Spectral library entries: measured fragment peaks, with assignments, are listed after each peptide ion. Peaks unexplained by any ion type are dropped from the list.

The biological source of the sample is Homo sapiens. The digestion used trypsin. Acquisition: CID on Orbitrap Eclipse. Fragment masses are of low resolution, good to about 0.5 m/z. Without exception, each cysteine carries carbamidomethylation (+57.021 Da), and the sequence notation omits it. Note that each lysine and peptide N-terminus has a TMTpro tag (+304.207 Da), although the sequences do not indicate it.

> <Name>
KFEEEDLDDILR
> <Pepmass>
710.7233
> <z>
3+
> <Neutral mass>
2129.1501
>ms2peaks
<401.38, 20> = y3
<402.38, 8> = y3 M+1
<507.55, 13> = b3^2
<516.33, 19> = y4
<572.06, 9> = b4^2
<636.55, 15> = b5^2
<694.17, 42> = b6^2
<744.42, 18> = y6
<807.87, 8> = b8^2
<856.69, 9> = a2 or b9-18^2
<859.60, 4> = y7
<865.90, 70> = b9^2
<978.96, 10> = b11^2
<985.84, 100> = a3
<988.70, 76> = y8
<989.55, 8> = y8 M+1
<1117.55, 4> = y9
ID confidence: 0.99

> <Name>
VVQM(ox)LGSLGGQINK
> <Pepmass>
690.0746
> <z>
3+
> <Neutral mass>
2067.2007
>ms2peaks
<376.24, 10> = a1
<404.37, 3> = b1
<451.34, 19> = y1
<452.22, 3> = y1 M+1
<474.76, 21> = b6^2
<503.43, 4> = b2
<509.36, 20> = b7-18^2
<518.29, 9> = b7^2
<565.50, 98> = y2
<566.40, 8> = y2 M+1
<603.29, 18> = b9^2
<613.43, 3> = b3-18
<631.72, 14> = b10^2
<678.43, 44> = y3
<679.30, 3> = y3 M+1
<743.40, 25> = b12-18^2
<752.53, 100> = b12^2
<778.51, 7> = b4
<863.55, 8> = y5
<891.56, 9> = b5
<920.53, 16> = y6
<921.40, 3> = y6 M+1
<948.62, 7> = b6
<1035.65, 7> = b7
<1148.72, 9> = b8
<1205.70, 4> = b9
ID confidence: 0.99